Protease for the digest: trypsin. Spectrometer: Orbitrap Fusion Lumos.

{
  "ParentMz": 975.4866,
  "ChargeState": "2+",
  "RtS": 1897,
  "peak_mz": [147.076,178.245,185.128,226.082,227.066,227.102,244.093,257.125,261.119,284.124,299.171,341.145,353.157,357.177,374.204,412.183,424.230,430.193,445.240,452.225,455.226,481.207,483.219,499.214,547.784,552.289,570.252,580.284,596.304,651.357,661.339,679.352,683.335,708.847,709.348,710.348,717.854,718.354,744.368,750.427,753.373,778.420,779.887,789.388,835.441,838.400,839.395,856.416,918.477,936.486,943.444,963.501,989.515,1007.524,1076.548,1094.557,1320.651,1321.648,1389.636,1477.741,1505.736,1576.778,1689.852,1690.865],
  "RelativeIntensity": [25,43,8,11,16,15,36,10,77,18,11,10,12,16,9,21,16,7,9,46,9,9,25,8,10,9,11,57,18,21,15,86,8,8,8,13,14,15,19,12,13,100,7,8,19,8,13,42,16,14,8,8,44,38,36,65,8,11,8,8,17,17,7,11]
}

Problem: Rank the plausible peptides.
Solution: AGSHVQVVGTASPEGGAALNQ - 0.99

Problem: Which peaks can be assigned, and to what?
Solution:
b8+: 778.420
b7+: 679.352
y2+: 261.119
b12+: 1094.557
b6+: 580.284
b5+: 452.225
b11-H2O+: 989.515
y9+: 856.416
b11+: 1007.524
b12-H2O+: 1076.548
y2-NH3+: 244.093
y1+: 147.076
internal PEGGAA: 483.219
internal PEGGA: 412.183
a7+: 651.357
b9+: 835.441
b17-H2O++: 744.368
b13++: 596.304
internal PEG: 284.124
b17+: 1505.736
b18+: 1576.778
a5+: 424.230
b10-H2O+: 918.477
y3-NH3+: 357.177
internal PE: 227.102
b16++ isotope: 718.354
b7-H2O+: 661.339
b16++: 717.854
b10+: 936.486
b17++: 753.373
y9-NH3+: 839.395
a8+: 750.427
b4+: 353.157
b19+ isotope: 1690.865
internal ALN: 299.171
b14+ isotope: 1321.648
b12++: 547.784
internal PEGG: 341.145
internal GGAA: 257.125
y4+: 445.240
y3+: 374.204
a6+: 552.289
b16-H2O++ isotope: 709.348
internal AL: 185.128
b14+: 1320.651
a17+: 1477.741
y9-H2O+: 838.400
b16-H2O++: 708.847
y10+: 943.444
b18-H2O++: 779.887
b19+: 1689.852

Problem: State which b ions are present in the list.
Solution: b4, b5, b6, b7, b8, b9, b10, b11, b12, b13, b14, b16, b17, b18 and b19.